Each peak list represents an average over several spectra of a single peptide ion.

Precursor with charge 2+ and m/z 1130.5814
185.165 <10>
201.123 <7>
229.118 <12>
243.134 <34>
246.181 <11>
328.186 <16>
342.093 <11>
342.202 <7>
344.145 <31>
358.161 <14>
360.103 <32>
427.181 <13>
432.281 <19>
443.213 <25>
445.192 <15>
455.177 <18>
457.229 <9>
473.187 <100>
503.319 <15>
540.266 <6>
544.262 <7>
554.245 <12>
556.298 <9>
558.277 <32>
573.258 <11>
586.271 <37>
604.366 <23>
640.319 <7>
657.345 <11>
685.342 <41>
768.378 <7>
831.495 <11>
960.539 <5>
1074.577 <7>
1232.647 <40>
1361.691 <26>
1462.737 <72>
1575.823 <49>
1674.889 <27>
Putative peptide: IEDDIVITETGNENLTASVVK [very high, 99%]
Elemental formula: C96H162N24O38
Protein: Xaa-Pro aminopeptidase (pepP, P15034)
Position in protein: 406-426
Order taken from the database: I1-E2, T10-G11, N14-L15, S18-V19, V20-K21
Assignments:
* 473.187 = b4
* 1462.737 = y14
* 1575.823 = y15
* 685.342 = b6
* 1232.647 = y12
* 586.271 = b5
* 243.134 = b2
* 558.277 = a5
* 360.103 = internal EDD
* 344.145 = internal DDI
* 1674.889 = y16
* 1361.691 = y13
* 443.213 = internal DDIV
* 604.366 = y6
* 432.281 = y4
* 455.177 = b4-H2O
* 328.186 = internal DIV
* 445.192 = a4
* 503.319 = y5
* 358.161 = b3
* 229.118 = internal DI
* 342.093 = internal EDD-H2O
* 246.181 = y2
* 831.495 = y8
* 657.345 = a6
* 1074.577 = y10
* 201.123 = internal DI-CO
* 960.539 = y9

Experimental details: Derived from Escherichia coli. The method of fragmentation was HCD.